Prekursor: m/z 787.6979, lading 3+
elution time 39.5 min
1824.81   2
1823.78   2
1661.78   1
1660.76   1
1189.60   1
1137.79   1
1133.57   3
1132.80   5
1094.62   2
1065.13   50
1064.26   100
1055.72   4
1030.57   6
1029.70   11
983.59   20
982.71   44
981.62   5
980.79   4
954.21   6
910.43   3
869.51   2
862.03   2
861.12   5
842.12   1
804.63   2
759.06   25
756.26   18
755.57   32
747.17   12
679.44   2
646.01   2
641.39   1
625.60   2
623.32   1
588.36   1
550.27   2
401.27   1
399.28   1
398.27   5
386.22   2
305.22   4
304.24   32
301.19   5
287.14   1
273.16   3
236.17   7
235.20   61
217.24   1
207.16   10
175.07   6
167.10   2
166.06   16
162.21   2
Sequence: PHYGSVLDNERLTAEEMDER
Probability correct: 0.99
Modifications: none
Fragment ions:
1824.81   2 (none)
1823.78   2 (none)
1661.78   1 (none)
1660.76   1 (none)
1189.60   1 (none)
1137.79   1 (none)
1133.57   3 (none)
1132.80   5 (y_19^2)
1094.62   2 (none)
1065.13   50 (none)
1064.26   100 (y_18^2)
1055.72   4 (none)
1030.57   6 (none)
1029.70   11 (b_18^2)
983.59   20 (none)
982.71   44 (y_17^2)
981.62   5 (none)
980.79   4 (none)
954.21   6 (y_16^2)
910.43   3 (y_15^2)
869.51   2 (b_8)
862.03   2 (none)
861.12   5 (y_14^2)
842.12   1 (none)
804.63   2 (y_13^2)
759.06   25 (none)
756.26   18 (none)
755.57   32 (y_19^3)
747.17   12 (y_12^2)
679.44   2 (none)
646.01   2 (none)
641.39   1 (b_6)
625.60   2 (y_10^2)
623.32   1 (none)
588.36   1 (none)
550.27   2 (y_4)
401.27   1 (none)
399.28   1 (b_3 iso1)
398.27   5 (b_3)
386.22   2 (none)
305.22   4 (none)
304.24   32 (y_2)
301.19   5 (none)
287.14   1 (none)
273.16   3 (none)
236.17   7 (none)
235.20   61 (b_2)
217.24   1 (none)
207.16   10 (a_2)
175.07   6 (y_1)
167.10   2 (none)
166.06   16 (none)
162.21   2 (none)

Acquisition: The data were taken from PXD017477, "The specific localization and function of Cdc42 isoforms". Species sampled: Homo sapiens. Digested with trypsin. MS/MS on Orbitrap Fusion, fragmentation by HCD. Fragment masses are of low resolution, good to about 0.5 m/z.